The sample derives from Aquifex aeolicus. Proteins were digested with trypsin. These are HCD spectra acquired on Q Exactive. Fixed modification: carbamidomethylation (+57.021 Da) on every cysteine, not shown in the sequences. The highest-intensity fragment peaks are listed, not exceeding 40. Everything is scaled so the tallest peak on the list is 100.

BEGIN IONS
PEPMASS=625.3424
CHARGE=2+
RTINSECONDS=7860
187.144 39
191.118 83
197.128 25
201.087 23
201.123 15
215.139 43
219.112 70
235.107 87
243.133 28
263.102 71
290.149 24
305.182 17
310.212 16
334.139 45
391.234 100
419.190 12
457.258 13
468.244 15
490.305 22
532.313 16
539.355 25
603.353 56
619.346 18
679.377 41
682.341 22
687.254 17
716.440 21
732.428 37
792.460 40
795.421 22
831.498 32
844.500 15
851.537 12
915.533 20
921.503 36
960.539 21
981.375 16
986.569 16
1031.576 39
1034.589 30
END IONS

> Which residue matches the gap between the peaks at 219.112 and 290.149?
Taking the difference yields 71.037, in agreement with alanine (A), residue mass 71.037.

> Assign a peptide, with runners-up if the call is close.
AFAEVLEVPFK
Certainty: 0.99

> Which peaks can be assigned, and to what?
391.234 -> y3, 490.305 -> y4, 619.346 -> y5, 732.428 -> y6, 831.498 -> y7, 960.539 -> y8, 1031.576 -> y9, 219.112 -> b2, 290.149 -> b3, 419.190 -> b4, 191.118 -> a2
Likely interfering peptide: DFAAQLPM[+15.9949]VLK, 2+, precursor 624.84. Ions: 263.102 -> b2, 334.139 -> b3, 603.353 -> y5, 716.440 -> y6, 844.500 -> y7, 915.533 -> y8, 986.569 -> y9